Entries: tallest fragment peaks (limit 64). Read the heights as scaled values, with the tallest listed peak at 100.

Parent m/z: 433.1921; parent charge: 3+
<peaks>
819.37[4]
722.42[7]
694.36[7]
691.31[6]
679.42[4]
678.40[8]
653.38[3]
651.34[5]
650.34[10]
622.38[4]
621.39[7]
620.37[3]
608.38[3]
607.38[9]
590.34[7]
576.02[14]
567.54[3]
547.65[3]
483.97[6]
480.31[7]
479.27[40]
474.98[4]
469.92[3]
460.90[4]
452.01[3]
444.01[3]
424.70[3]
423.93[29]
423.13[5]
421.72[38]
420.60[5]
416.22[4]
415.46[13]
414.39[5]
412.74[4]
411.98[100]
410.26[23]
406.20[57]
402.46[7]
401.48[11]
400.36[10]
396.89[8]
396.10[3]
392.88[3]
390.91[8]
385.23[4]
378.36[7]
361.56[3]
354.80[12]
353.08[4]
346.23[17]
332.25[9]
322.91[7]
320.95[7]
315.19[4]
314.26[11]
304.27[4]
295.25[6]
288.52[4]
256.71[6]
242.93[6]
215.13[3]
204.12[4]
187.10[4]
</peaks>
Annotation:
| m/z | ion |
|---|---|
| 479.27 | y(4)+ |
| 410.26 | b(7)++ |
| 346.23 | b(6)++ |
| 314.26 | y(3)-H2O+ or a(3)+ |
| 332.25 | y(3)+ |
| 607.38 | y(5)+ |
| 480.31 | y(4)+ isotope |
| 722.42 | y(6)+ |
| 691.31 | b(6)+ |
| 204.12 | y(2)+ |
| 819.37 | b(7)+ |
| 608.38 | y(5)+ isotope |
Call: M(ox)GHYADQFQGK
Match probability: 0.98
Mods: oxidation on M1; Chemical formula: C56H80N16O18S; Theoretical neutral mass: 1296.5557 Da; Bond coverage: 5 of 10; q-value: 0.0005; Order not fixed by the main ion series: M1-A5, G10-K11

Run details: Protein cleavage by trypsin. Peptides were fragmented with CID and the spectra were recorded on LTQ Orbitrap Velos. MS2 resolution: low (0.5 m/z tolerance).